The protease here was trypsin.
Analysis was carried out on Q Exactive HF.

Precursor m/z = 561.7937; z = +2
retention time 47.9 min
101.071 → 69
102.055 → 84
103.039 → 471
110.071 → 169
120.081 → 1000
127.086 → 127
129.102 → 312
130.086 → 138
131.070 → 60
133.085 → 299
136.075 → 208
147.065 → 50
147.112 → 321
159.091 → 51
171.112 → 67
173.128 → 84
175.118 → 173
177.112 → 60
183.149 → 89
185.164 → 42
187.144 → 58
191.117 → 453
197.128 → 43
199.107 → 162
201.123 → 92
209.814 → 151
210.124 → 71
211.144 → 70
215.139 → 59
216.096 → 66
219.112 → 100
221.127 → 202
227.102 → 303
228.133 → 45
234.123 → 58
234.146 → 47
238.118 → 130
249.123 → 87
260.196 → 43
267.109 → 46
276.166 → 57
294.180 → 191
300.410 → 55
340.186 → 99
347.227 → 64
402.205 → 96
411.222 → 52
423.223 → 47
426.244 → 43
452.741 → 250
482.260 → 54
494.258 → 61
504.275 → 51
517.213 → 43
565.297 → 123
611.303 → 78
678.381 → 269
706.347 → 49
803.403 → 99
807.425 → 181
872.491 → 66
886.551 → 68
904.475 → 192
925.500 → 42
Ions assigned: E immonium 102.055 | F immonium 120.081 | y1-H2O 129.102 | y1-NH3 130.086 | y1 147.112 | a2 191.117 | b2 219.112 | y2 294.180 | internal PEL 340.186 | internal PELA 411.222 | y3 423.223 | y8++ 452.741 | internal PELAA 482.260 | y4 494.258 | y5 565.297 | internal PELAAE 611.303 | y6 678.381 | y7 807.425 | y8 904.475
Putative IDs:
#1 AFPELAAEFK [0.99]
PTMs: none
Elemental formula: C54H79N11O15
Monoisotopic mass: 1121.5757 Da
Precursor mass error: -2.5 ppm
Matched intensity: 47%